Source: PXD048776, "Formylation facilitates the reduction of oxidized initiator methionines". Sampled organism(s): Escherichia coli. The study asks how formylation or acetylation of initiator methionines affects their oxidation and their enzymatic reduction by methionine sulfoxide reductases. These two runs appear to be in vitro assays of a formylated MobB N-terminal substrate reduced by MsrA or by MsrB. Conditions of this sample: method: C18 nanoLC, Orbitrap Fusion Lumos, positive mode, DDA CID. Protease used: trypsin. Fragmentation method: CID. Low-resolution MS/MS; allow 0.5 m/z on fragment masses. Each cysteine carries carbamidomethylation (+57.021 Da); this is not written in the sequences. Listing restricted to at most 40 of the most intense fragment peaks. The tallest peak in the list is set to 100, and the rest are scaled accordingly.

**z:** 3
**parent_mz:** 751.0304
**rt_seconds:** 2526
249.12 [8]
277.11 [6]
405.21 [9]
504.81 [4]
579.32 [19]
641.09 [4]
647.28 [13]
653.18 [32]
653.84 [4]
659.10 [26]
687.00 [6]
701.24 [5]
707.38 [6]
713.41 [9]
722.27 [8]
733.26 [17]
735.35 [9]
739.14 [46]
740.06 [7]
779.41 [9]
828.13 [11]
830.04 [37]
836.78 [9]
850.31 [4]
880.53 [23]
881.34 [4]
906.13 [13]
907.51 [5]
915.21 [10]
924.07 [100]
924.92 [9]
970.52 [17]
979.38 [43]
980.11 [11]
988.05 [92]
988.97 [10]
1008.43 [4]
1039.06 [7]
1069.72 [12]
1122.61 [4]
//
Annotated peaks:
- y5, 579.32
- y7, 735.35
- y8, 850.31
- y9, 907.51
- y10, 1008.43
- y10^2, 504.81
- y11, 1122.61
- y13^2, 687.00
- y14^2, 722.27
- y15^2, 779.41
- y16^2, 830.04
- y17^2, 880.53
- y18^2, 924.07
- y19^2, 988.05
- y19^3, 659.10
- y20^2, 1069.72
- b2, 277.11
- b3, 405.21
- b13^2, 701.24
- b16^2, 836.78
- b20^2, 1039.06
- y18-H2O^2, 915.21
- y19-H2O^3, 653.18
- b16-H2O^2, 828.13
- a2, 249.12
- y14-H2O^2 or y20^3, 713.41
Best candidate: IYQSTTNAHINTGDGVGM(diox)AIR
Probability correct: 0.85
Competing matches: something else [0.15]
PTMs: dioxidation on M18
Elemental formula: C93H151N29O34S
Calculated monoisotopic mass: 2250.0699 Da
Precursor error: -0.2 ppm
Backbone bonds with an ion: 15 of 20
Organism: Escherichia coli
Residues whose order the peaks leave open: H9-I10, G15-V16, G17-I20